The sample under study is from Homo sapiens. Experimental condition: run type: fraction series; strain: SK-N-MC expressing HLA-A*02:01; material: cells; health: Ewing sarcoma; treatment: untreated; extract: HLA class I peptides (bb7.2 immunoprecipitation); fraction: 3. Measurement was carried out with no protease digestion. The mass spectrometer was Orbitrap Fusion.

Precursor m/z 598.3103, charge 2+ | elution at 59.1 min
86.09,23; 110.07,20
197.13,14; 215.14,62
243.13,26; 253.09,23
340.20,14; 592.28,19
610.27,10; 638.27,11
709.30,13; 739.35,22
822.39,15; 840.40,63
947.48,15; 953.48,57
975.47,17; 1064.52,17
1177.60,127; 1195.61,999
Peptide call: ELITFHDHAL 0.99
Mods: none; Molecular formula: C55H82N14O16; Backbone bonds with an ion: 6 of 9; Protein: Cytochrome c oxidase subunit 2 (MT-CO2, P00403); Protein's organism: Homo sapiens
Assigned peaks:
86.09	Imm-L/I
110.07	Imm-H
215.14	a2
243.13	b2
340.20	y3
592.28	y5
739.35	y6
822.39	y7-H2O
840.40	y7
953.48	y8
975.47	b8-H2O
1064.52	b9
1195.61	prec